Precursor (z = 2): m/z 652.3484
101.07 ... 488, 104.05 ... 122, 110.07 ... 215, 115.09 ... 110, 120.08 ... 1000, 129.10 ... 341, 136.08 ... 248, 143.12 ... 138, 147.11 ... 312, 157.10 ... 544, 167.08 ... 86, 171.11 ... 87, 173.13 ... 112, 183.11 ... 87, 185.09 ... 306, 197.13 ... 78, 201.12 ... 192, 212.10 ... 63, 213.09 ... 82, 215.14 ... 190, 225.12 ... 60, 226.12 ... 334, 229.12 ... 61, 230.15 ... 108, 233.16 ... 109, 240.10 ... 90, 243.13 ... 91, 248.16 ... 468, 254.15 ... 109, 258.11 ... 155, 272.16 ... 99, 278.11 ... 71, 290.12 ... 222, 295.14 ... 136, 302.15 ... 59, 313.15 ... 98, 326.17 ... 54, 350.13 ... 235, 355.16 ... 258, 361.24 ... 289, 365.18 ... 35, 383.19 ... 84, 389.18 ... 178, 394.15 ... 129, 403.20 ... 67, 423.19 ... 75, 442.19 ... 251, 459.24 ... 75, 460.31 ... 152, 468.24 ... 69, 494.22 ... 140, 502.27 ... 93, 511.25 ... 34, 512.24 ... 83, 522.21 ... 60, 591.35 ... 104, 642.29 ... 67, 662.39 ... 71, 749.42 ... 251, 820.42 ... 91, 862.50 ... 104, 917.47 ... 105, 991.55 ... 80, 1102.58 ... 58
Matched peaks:
- 101.07: immonium Q
- 104.05: immonium M
- 129.10: y1-H2O
- 147.11: y1
- 157.10: a2
- 167.08: b2-H2O
- 185.09: b2
- 230.15: y2-H2O
- 248.16: y2
- 254.15: internal ISA-H2O
- 272.16: internal ISA
- 290.12: internal SAM
- 295.14: b3-H2O
- 302.15: internal AMV
- 313.15: b3
- 355.16: internal PQE
- 361.24: y3
- 389.18: internal SAMV
- 403.20: internal ISAM
- 442.19: b4
- 460.31: y4
- 468.24: internal PQEI
- 591.35: y5
- 662.39: y6
- 749.42: y7
- 862.50: y8
- 991.55: y9
- 1102.58: y10-NH3
Peptide call: SPQEISAMVLTK 0.99
Modified residues: none
Precursor error: -2.4 ppm
Backbone bonds with an ion: 10 of 11
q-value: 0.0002
Measured neutral mass: 1302.682 Da
Termini: one end was not made by the enzyme

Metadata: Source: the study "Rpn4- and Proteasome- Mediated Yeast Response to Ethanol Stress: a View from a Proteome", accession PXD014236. Sample species: Saccharomyces cerevisiae. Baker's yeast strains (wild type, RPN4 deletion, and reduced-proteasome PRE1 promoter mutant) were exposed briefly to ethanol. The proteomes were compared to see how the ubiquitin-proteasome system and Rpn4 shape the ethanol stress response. Digestion protease: trypsin. Mass spectrometer: Q Exactive HF.